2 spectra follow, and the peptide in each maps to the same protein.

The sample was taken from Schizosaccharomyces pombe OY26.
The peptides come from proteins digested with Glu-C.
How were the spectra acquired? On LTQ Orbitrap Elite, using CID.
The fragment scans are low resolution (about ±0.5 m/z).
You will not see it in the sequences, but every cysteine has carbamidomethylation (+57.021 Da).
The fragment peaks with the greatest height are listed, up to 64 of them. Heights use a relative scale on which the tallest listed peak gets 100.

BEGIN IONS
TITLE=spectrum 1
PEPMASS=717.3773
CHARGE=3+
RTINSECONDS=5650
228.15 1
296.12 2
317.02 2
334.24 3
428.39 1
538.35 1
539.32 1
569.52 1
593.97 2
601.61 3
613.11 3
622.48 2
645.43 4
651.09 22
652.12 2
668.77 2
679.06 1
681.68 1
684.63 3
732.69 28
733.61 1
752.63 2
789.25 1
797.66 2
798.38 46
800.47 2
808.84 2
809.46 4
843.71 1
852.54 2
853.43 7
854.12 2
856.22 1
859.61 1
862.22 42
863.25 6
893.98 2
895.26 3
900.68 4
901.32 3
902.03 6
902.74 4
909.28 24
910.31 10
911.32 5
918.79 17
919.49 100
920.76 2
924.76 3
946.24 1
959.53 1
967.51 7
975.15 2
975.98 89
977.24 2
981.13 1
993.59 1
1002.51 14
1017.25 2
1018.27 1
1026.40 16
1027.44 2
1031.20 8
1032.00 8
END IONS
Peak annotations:
y2: 334.24
y11++: 622.48
y12++: 651.09
y13++: 732.69
y14++: 798.38
y15++: 862.22
y16++: 918.79
y17++: 975.98
y18++: 1026.40
b14++: 752.63
b16++: 852.54
b17++: 909.28
b18++: 1002.51
b3-H2O: 296.12
Best candidate: VTINQMYGGARGVRSLIWE (99%)

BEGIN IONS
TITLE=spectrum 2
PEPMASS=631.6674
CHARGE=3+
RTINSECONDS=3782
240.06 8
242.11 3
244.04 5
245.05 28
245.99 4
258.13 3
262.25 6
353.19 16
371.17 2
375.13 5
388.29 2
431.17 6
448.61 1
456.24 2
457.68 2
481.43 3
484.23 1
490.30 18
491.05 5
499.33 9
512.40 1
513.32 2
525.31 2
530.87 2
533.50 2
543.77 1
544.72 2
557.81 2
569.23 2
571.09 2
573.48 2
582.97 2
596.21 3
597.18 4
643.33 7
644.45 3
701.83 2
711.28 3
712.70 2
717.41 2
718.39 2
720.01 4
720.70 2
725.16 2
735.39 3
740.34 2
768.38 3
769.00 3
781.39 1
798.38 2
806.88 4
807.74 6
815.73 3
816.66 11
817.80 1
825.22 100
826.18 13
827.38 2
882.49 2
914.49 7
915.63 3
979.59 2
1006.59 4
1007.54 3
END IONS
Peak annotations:
y2: 245.05
y6: 711.28
y9++: 490.30
b5: 643.33
b6: 740.34
b8: 914.49
b8++: 457.68
b13++: 720.01
b15++: 825.22
b5 M+1: 644.45
b8 M+1: 915.63
Best candidate: CQKLLPSSPNGKQPLPE (99%)

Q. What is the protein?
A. Probable citrate synthase, mitochondrial (cit1, Q10306).

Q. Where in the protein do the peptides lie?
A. VTINQMYGGARGVRSLIWE (82-100), CQKLLPSSPNGKQPLPE (120-136).

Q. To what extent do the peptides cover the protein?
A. Out of 483 residues, 36; that is 7%.